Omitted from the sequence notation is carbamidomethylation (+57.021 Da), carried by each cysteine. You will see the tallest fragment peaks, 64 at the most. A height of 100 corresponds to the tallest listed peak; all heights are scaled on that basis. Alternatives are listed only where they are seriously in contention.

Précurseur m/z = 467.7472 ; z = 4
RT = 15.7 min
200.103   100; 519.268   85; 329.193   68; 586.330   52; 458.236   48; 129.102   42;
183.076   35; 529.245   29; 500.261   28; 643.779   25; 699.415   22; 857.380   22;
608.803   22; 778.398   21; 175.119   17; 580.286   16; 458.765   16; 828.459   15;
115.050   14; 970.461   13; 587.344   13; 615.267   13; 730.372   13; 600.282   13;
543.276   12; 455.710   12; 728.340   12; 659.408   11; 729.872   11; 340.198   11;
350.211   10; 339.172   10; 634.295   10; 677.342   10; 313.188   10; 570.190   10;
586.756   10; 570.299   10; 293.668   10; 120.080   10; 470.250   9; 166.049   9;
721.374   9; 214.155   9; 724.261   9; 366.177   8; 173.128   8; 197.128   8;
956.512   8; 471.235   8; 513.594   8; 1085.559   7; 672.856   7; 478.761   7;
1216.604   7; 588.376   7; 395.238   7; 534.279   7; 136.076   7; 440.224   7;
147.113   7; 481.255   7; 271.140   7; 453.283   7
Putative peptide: AQIPK[GG]MEQELKEPGR (0.99)
Precursor mass error: -1.3 ppm; Backbone bonds with an ion: 12 of 14; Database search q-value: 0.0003; Neutral mass: 1866.960 Da
Marked peaks: b2 at 200.103; y12+++ at 519.268; y3 at 329.193; y5 at 586.330; y4 at 458.236; b2-NH3 at 183.076; y6 at 699.415; int. PK[GG]MEQE at 857.380; y10++ at 608.803; y12++ at 778.398; y1 at 175.119; y7 at 828.459; y11++ M+1 at 730.372; int. PK[GG]ME at 600.282; int. PK[GG]MEQ at 728.340; y11++ at 729.872; int. PK[GG] at 340.198; y6++ at 350.211; b3 at 313.188; y5++ at 293.668; y8-NH3++ at 470.250; y8 at 956.512; int. PK[GG]M at 471.235; y9 at 1085.559; y8++ at 478.761; y10 at 1216.604; y9-H2O++ at 534.279; y4-H2O at 440.224; int. IPK[GG] at 453.283

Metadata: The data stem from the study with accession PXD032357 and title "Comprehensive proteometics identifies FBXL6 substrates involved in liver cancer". Source species: Mus musculus. Enzymatic digestion was performed using trypsin. Fragmentation was carried out by HCD, with Orbitrap Fusion as the instrument.